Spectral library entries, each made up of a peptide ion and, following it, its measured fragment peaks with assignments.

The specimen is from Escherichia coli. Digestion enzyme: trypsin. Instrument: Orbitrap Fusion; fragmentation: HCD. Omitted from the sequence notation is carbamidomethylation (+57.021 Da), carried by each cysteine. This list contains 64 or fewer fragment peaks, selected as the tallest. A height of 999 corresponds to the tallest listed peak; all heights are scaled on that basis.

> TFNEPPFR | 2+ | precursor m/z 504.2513
101.071 : 73
102.055 : 68 = imm(E)
110.071 : 54
120.081 : 667 = imm(F)
129.102 : 83
136.076 : 159
141.102 : 74
147.112 : 64
169.060 : 46
169.097 : 79
169.133 : 62
175.119 : 144 = y1
183.149 : 45
185.164 : 55
186.087 : 92
197.128 : 55
199.180 : 150
212.103 : 206
221.128 : 390 = a2
227.175 : 128
229.182 : 56
233.165 : 793
244.092 : 59
244.165 : 103
249.123 : 157 = b2
249.159 : 57
261.159 : 161
268.165 : 46
277.118 : 67
279.134 : 238
289.162 : 58
304.161 : 58
315.130 : 48
325.187 : 55
362.690 : 80
363.192 : 124
363.694 : 127
371.203 : 440
371.705 : 865
415.230 : 85
417.220 : 100
446.272 : 64
469.257 : 45
502.337 : 70
516.292 : 238 = y4
528.313 : 66
530.306 : 133
564.272 : 42
626.296 : 77
644.347 : 160
645.348 : 220
676.346 : 65
677.353 : 81
713.393 : 85
731.392 : 93
739.380 : 91
741.398 : 524
742.402 : 999
759.377 : 180 = y6
774.417 : 43
775.421 : 43
776.425 : 110
838.446 : 47
841.456 : 43
Reliability: 98%

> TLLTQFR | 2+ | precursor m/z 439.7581
101.071 : 55 = imm(Q)
110.060 : 24
110.071 : 10
113.071 : 23
120.081 : 53 = imm(F)
122.087 : 10
127.087 : 26
129.102 : 13
136.076 : 52
142.122 : 18
143.081 : 11
143.118 : 37
147.113 : 15
158.092 : 25 = y1-NH3
159.113 : 15
169.133 : 13
173.128 : 26
175.119 : 111 = y1
182.129 : 11
187.144 : 999 = a2
197.128 : 16 = b2-H2O
199.180 : 26
201.123 : 68
210.123 : 27
215.139 : 279 = b2
230.113 : 12 = TQ internal
238.118 : 37
240.125 : 16
243.113 : 22
245.119 : 17
305.161 : 33 = y2-NH3
322.187 : 55 = y2
323.687 : 10 = y5-H2O++
324.193 : 24
326.200 : 15
328.223 : 14 = b3
428.712 : 17
429.214 : 34
437.226 : 14
437.727 : 44
450.246 : 53 = y3
485.250 : 13
486.254 : 14
487.257 : 17
488.260 : 28
507.267 : 12
515.329 : 21
551.293 : 285 = y4
635.329 : 17
636.332 : 34
646.369 : 54 = y5-H2O
664.377 : 619 = y5
678.393 : 41
747.364 : 23
765.424 : 73
767.431 : 39
775.388 : 23
776.390 : 74
777.393 : 88
777.462 : 16 = y6
779.470 : 11
Reliability: 99%